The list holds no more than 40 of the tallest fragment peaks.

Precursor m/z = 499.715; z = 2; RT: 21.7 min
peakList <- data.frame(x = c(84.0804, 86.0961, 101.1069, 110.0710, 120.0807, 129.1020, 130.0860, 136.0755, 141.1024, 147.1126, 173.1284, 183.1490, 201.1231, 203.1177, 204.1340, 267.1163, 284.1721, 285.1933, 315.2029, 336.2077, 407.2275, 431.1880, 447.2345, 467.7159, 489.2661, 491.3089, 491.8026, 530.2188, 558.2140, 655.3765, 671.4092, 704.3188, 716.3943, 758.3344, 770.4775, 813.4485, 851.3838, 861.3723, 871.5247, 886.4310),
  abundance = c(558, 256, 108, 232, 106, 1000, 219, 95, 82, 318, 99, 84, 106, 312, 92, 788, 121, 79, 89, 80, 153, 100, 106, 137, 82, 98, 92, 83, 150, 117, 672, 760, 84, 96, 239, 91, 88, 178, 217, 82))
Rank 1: M[+15.9949]FPC[+57.0215]YHK (0.99)
Modified residues: oxidation on M1 and carbamidomethylation on C4 | Elemental formula: C45H63N11O11S2
Peak labels: 84.0804 -> imm(K-NH3), 101.1069 -> imm(K), 110.0710 -> imm(H), 120.0807 -> imm(F), 129.1020 -> y1-H2O, 130.0860 -> y1-NH3, 136.0755 -> imm(Y), 147.1126 -> y1, 267.1163 -> a2, 284.1721 -> y2, 447.2345 -> y3, 467.7159 -> p-CH4SO^2, 558.2140 -> PC[+57.0215]YH internal, 704.3188 -> y5, 851.3838 -> y6

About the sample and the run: The sample was obtained from Prevotella intermedia ATCC 25611 = DSM 20706. The sample: strain: ATCC 25611. Proteins were digested with trypsin. The peptides were measured on Orbitrap Fusion Lumos.